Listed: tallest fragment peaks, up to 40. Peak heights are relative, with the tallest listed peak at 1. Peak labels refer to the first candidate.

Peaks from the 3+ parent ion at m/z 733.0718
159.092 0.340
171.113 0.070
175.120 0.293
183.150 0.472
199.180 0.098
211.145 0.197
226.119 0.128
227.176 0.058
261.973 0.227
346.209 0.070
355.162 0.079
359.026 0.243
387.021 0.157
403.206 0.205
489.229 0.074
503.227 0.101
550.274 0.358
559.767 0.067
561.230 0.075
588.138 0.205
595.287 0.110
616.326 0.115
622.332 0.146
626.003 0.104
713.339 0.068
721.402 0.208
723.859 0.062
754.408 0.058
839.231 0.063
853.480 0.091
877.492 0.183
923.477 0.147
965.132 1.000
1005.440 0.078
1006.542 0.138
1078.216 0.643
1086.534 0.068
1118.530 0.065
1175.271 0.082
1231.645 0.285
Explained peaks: 175.120 is y1 +R, 622.332 is y5, 721.402 is y6 +V, 877.492 is y8 +GV, 1006.542 is y9 +E, 1231.645 is y11 +PQ, 616.326 is y11++, 227.176 is b2 +LI, 754.408 is b8, 853.480 is b9 +V, 199.180 is a2, 355.162 is PQE internal
Interpretation: LIAGVADNVLPQEGVVSFNVR
Posterior probability: 90%
Formula: C98H161N27O30
Calculated monoisotopic mass: 2196.1903 Da
Share of listed intensity explained: 24%
Bond coverage: 9 of 20
Measured neutral mass: 2196.194 Da
Residues the ladder does not order: A3-N8, P11-Q12, G14-V15, S17-V20

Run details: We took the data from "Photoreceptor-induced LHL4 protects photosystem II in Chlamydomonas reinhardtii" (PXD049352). The sample was prepared from Chlamydomonas reinhardtii. Protease: trypsin. The mass spectrometer used for acquisition was Orbitrap Exploris 480.